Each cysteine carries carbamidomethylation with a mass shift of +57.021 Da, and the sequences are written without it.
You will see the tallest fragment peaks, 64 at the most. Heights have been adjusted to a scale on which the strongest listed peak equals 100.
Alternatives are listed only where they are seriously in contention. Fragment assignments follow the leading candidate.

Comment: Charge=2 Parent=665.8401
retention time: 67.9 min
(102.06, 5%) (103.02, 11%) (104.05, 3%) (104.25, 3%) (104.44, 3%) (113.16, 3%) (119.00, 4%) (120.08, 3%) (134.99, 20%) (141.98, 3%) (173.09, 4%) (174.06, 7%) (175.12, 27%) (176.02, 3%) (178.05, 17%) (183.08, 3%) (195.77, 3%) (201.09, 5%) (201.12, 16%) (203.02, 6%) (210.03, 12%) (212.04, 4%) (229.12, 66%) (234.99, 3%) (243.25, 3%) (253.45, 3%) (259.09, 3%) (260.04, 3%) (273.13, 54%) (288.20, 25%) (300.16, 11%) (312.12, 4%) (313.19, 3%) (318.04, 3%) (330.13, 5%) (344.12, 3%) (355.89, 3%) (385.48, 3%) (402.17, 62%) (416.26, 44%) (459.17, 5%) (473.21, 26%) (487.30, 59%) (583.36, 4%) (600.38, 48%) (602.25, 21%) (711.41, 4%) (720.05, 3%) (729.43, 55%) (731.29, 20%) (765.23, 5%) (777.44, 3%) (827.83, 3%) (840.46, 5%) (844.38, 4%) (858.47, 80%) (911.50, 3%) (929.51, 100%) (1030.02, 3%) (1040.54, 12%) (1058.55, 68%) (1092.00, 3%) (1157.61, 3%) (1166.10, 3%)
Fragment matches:
175.12	y1 +R
288.20	y2 +L
416.26	y3 +Q
487.30	y4 +A
600.38	y5 +L
729.43	y6 +E
858.47	y7 +E
929.51	y8 +A
1058.55	y9 +E
1157.61	y10 +V
174.06	b1 +(+42.01)-M
273.13	b2 +V
402.17	b3 +E
473.21	b4 +A
602.25	b5 +E
731.29	b6 +E
844.38	b7 +L
583.36	y5-NH3
711.41	y6-H2O
840.46	y7-H2O
911.50	y8-H2O
1040.54	y9-H2O
173.09	int(EA-CO)
183.08	int(EA-H2O)
201.09	int(EA)
201.12	int(VE-CO)
229.12	int(VE)
259.09	int(EE)
300.16	int(VEA)
312.12	int(EAE-H2O)
313.19	int(LAQ)
330.13	int(EAE)
459.17	int(EAEE)
102.06	imm. E
104.05	imm. M
Proposed sequence: (+42.01)-MVEAEELAQLR
How sure: near certain
Modified residues: acetylation on the N-terminus | Elemental formula: C56H95N15O20S | Monoisotopic mass: 1329.6599 Da | Precursor mass error: +4.4 ppm | From protein: Migration and invasion-inhibitory protein (MIIP, Q5JXC2) | Location: 1-11 | Organism: Homo sapiens | Measured neutral mass: 1329.666 Da

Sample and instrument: Sample organism: Homo sapiens. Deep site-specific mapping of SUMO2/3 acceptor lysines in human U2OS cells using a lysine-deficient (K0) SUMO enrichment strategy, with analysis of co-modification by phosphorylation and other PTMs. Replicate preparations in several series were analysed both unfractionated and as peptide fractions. The proteins underwent trypsin digestion. The technique used to fragment the peptides was HCD.